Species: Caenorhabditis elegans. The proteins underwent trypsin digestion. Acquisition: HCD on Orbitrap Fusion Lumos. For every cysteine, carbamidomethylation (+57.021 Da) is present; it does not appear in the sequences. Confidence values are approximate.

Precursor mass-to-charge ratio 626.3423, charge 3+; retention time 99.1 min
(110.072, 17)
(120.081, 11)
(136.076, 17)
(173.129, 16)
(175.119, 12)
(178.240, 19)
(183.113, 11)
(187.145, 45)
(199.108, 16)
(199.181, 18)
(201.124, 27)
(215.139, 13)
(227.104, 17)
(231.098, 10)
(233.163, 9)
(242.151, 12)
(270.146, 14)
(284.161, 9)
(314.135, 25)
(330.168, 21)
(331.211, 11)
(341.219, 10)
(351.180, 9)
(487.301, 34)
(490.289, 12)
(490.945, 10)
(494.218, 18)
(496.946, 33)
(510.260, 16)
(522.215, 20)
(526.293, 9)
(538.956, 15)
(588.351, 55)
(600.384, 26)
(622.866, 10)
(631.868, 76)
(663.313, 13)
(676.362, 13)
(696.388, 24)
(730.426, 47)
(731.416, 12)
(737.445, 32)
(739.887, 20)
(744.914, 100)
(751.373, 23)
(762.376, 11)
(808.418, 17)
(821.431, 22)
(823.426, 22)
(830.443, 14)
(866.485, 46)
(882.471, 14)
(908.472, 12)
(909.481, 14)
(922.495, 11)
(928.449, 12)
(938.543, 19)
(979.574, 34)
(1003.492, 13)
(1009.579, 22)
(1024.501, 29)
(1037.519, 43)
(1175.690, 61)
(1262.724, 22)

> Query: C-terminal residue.
R, that is, arginine.

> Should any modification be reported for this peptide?
No, none.

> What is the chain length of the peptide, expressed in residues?
18 residues in total.

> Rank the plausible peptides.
{"ISSTPESPVIEHLGVVGR": 0.99}

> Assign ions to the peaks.
m/z 110.072: imm. H
m/z 173.129: a2
m/z 175.119: y1
m/z 183.113: b2-H2O
m/z 199.108: int TP
m/z 201.124: b2
m/z 227.104: int PE
m/z 270.146: b3-H2O
m/z 284.161: int SPV
m/z 314.135: int PES
m/z 331.211: y3
m/z 487.301: y5
m/z 490.289: y9++
m/z 510.260: int PESPV
m/z 588.351: y11++
m/z 600.384: y6
m/z 622.866: y12-H2O++
m/z 631.868: y12++
m/z 696.388: y13++
m/z 737.445: y7
m/z 744.914: y14++
m/z 830.443: y16-NH3++
m/z 866.485: y8
m/z 882.471: y17++
m/z 979.574: y9
m/z 1175.690: y11
m/z 1262.724: y12

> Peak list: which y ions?
y1, y3, y5, y6, y7, y8, y9, y11, y12, y13, y14 and y17.

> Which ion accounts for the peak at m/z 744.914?
It is y14++ at m/z 744.914: the last 14 residues (PESPVIEHLGVVGR), charge 2+.